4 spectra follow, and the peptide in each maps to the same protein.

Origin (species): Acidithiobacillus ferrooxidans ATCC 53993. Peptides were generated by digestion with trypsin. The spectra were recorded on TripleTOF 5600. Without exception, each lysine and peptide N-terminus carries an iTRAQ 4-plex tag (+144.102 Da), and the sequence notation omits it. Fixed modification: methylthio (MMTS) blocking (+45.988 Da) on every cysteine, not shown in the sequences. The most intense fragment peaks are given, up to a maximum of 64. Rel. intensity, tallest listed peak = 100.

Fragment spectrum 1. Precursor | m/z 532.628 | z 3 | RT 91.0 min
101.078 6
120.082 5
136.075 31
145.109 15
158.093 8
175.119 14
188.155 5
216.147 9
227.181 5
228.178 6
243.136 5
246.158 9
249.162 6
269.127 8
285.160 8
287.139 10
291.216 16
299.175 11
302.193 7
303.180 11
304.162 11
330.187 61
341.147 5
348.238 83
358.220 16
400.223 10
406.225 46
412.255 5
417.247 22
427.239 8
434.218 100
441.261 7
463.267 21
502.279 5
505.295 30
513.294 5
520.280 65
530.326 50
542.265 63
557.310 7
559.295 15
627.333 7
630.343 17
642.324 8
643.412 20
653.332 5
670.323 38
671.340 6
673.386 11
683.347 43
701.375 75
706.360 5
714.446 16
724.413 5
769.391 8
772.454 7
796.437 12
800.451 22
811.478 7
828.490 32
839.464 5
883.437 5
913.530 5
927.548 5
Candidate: TGMVPAVLYGDGK
Match probability: 99%
Fragment assignments: 136.075 is imm(Y) | 145.109 is intact tag | 246.158 is b1 | 291.216 is y1 | 303.180 is b2 | 348.238 is y2 | 406.225 is a3 | 434.218 is b3 | 463.267 is y3 | 502.279 is y4-H2O | 520.280 is y4 | 630.343 is b5 | 673.386 is a6 | 683.347 is y5 | 701.375 is b6 | 772.454 is a7 | 796.437 is y6 | 800.451 is b7 | 913.530 is b8

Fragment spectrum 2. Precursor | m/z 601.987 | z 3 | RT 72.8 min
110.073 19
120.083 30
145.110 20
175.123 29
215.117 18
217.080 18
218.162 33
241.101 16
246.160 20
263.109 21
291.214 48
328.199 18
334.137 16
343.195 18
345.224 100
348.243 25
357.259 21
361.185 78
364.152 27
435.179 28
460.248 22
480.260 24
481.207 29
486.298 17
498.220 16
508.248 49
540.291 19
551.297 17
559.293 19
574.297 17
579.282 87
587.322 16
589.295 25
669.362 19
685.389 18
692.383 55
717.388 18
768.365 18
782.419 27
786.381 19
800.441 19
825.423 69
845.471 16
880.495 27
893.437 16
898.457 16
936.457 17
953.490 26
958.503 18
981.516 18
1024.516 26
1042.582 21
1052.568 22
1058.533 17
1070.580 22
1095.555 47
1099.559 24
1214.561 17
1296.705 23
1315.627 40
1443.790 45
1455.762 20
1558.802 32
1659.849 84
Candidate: TDFAIAAQPREDIGR
Match probability: 99%
Fragment assignments: 120.083 is imm(F) | 145.110 is intact tag | 215.117 is y2-NH3 | 218.162 is a1 | 246.160 is b1 | 328.199 is y3-NH3 | 345.224 is y3 | 361.185 is b2 | 460.248 is y4 | 480.260 is a3 | 508.248 is b3 | 551.297 is a4 | 579.282 is b4 | 589.295 is y5 | 692.383 is b5 | 825.423 is y7-NH3 | 953.490 is y8-NH3 | 1024.516 is y9-NH3 | 1095.555 is y10-NH3 | 1296.705 is y12 | 1443.790 is y13 | 1558.802 is y14

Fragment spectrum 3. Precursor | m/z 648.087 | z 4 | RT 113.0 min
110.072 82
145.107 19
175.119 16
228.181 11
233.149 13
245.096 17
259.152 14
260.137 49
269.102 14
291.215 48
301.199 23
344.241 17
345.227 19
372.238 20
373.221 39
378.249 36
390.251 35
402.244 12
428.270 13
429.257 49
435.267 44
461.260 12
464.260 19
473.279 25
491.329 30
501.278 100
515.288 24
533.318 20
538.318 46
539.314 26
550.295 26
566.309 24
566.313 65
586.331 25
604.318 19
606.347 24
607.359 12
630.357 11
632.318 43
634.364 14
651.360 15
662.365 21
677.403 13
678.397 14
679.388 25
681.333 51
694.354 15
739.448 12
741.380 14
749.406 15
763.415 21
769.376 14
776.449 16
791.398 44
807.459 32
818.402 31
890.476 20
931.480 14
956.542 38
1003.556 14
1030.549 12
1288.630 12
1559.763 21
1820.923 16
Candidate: DIQMHPYKEEVLHMDFLR
Match probability: 99%
Fragment assignments: 110.072 is imm(H) | 175.119 is y1 | 260.137 is b1 | 345.227 is a2 | 373.221 is b2 | 435.267 is y3 | 473.279 is a3 | 501.278 is b3 | 533.318 is internal PYK | 550.295 is y4 | 630.357 is internal KEEV | 632.318 is b4 | 651.360 is b8^2 | 662.365 is internal PYKE | 681.333 is y5 | 694.354 is internal YKEE | 741.380 is a5 | 769.376 is b5 | 818.402 is y6 | 890.476 is internal PYKEEV | 931.480 is y7 | 1030.549 is y8 | 1288.630 is y10 | 1559.763 is b10 | 1820.923 is y13

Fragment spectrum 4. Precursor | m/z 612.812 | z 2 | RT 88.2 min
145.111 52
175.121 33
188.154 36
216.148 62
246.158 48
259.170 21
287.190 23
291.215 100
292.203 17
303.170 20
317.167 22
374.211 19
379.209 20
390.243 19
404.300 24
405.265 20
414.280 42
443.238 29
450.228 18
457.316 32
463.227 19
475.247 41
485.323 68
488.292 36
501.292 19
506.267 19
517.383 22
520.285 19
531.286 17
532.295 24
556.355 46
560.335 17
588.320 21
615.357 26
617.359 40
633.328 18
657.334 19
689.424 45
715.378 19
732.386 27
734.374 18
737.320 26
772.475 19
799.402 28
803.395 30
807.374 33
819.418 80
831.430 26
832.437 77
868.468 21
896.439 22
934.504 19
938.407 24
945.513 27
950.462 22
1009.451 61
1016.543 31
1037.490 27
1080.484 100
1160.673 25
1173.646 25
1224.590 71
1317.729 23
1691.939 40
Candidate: AAMGICIEAR
Match probability: 90%
Fragment assignments: 175.121 is y1 | 188.154 is a1 | 216.148 is b1 | 246.158 is y2 | 475.247 is b4 | 488.292 is y4 | 560.335 is a5 | 588.320 is b5 | 737.320 is b6 | 807.374 is y7 | 938.407 is y8 | 1009.451 is y9 | 1224.590 is p

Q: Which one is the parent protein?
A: Large ribosomal subunit protein bL25 (rplY, A0A2W1K076).

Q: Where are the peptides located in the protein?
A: TDFAIAAQPREDIGR (2-16), TGMVPAVLYGDGK (25-37), AAMGICIEAR (38-47), DIQMHPYKEEVLHMDFLR (78-95).

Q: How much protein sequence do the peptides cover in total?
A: Covered residues: 56/202 (28%).